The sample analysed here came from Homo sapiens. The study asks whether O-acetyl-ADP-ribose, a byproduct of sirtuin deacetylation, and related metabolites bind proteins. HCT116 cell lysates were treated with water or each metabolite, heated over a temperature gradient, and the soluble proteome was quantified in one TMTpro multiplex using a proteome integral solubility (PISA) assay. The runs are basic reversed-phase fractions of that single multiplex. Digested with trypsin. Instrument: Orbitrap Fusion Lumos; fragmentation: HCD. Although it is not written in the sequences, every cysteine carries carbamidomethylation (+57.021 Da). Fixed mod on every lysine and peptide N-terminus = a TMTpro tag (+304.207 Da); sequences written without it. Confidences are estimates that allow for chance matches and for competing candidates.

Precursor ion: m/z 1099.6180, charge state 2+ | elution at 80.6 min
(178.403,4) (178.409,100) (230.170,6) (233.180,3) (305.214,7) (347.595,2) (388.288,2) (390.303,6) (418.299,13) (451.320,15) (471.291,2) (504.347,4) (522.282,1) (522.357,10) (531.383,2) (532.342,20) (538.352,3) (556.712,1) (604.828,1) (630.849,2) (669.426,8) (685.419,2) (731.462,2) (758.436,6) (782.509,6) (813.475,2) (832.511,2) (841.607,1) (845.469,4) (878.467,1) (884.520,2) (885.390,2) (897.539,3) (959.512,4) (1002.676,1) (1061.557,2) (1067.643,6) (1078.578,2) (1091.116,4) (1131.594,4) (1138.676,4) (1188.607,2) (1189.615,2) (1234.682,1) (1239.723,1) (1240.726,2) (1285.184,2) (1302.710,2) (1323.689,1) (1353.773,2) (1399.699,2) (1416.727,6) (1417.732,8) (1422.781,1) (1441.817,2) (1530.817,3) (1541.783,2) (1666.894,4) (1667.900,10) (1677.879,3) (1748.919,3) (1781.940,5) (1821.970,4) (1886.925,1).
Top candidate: LNPESNTAGLDIFAK (very high, 99%)
Calculated mass: 2197.2240 Da | Error: -1.2 ppm | Bond coverage: 12 of 14 | Source protein: Chloride intracellular channel protein 1 (CLIC1, O00299) | Location: 99-113 | Measured neutral mass: 2197.221 Da | Specificity: one end was not made by the enzyme | Residues whose order the peaks leave open: P3-E4, G9-L10
Identified fragments:
(178.403,4)(n/a) (178.409,100)(n/a) (230.170,6)(n/a) (233.180,3)(n/a) (305.214,7)(intact tag) (347.595,2)(n/a) (388.288,2)(n/a) (390.303,6)(a1) (418.299,13)(b1) (451.320,15)(y1) (471.291,2)(n/a) (504.347,4)(a2) (522.282,1)(n/a) (522.357,10)(y2) (531.383,2)(n/a) (532.342,20)(b2) (538.352,3)(n/a) (556.712,1)(n/a) (604.828,1)(n/a) (630.849,2)(n/a) (669.426,8)(y3) (685.419,2)(n/a) (731.462,2)(n/a) (758.436,6)(b4) (782.509,6)(y4) (813.475,2)(n/a) (832.511,2)(n/a) (841.607,1)(n/a) (845.469,4)(b5) (878.467,1)(n/a) (884.520,2)(n/a) (885.390,2)(n/a) (897.539,3)(y5) (959.512,4)(b6) (1002.676,1)(n/a) (1061.557,2)(n/a) (1067.643,6)(y7) (1078.578,2)(n/a) (1091.116,4)(parent-NH3²⁺) (1131.594,4)(b8) (1138.676,4)(y8) (1188.607,2)(n/a) (1189.615,2)(n/a) (1234.682,1)(n/a) (1239.723,1)(y9) (1240.726,2)(y9 M+1) (1285.184,2)(n/a) (1302.710,2)(n/a) (1323.689,1)(n/a) (1353.773,2)(y10) (1399.699,2)(b11-NH3) (1416.727,6)(b11) (1417.732,8)(b11 M+1) (1422.781,1)(y11-H2O) (1441.817,2)(n/a) (1530.817,3)(n/a) (1541.783,2)(n/a) (1666.894,4)(y13) (1667.900,10)(n/a) (1677.879,3)(n/a) (1748.919,3)(n/a) (1781.940,5)(n/a) (1821.970,4)(n/a) (1886.925,1)(n/a).